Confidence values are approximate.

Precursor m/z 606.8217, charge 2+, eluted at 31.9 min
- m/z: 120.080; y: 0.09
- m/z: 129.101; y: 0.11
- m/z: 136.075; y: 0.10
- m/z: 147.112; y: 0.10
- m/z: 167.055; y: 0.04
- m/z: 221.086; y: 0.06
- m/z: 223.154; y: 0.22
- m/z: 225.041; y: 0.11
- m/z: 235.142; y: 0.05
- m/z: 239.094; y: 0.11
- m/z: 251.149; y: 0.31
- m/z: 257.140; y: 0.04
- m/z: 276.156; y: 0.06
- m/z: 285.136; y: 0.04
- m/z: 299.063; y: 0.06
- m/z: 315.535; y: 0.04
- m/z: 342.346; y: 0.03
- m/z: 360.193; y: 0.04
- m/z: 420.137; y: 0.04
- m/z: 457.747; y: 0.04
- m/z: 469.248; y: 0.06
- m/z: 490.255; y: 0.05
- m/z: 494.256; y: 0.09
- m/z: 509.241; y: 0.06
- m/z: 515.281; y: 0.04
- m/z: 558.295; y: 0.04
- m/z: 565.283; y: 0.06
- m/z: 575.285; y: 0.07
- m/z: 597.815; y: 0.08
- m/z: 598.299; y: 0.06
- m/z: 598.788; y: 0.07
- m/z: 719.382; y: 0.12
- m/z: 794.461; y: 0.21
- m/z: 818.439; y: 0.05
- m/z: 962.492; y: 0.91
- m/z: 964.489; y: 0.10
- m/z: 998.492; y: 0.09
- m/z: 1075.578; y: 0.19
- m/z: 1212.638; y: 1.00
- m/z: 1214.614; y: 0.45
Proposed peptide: HLSGNPIFAEK
Conf.: 0.99
Runners-up: none close
Mods: none | Calculated monoisotopic mass: 1211.6299 Da | Intensity explained: 65% | Backbone bonds with an ion: 7 of 10 | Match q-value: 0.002 | Neutral mass: 1211.629 Da | Termini: one end was not made by the enzyme | Stretches of unproven order: S3-G4, P6-I7, F8-A9
Fragment matches: F immonium at 120.080; y1-H2O at 129.101; y1 at 147.112; a2 at 223.154; b2 at 251.149; y2 at 276.156; b7++ at 360.193; b9++ at 469.248; y4 at 494.256; b5 at 509.241; int PIFAE at 558.295; precursor-H2O++ at 597.815; precursor-NH3++ at 598.299; b7 at 719.382; y7 at 818.439; y9 at 962.492; y10 at 1075.578; precursor at 1212.638

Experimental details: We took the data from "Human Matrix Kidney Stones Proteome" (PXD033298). Species: Homo sapiens. Conditions of this sample: material: kidney matrix stone; clinical group: nephrolithiasis; extract: guanidine HCl/EDTA protein extract, tryptic digest. The protein sample was treated with trypsin for digestion. The data come from Orbitrap Fusion.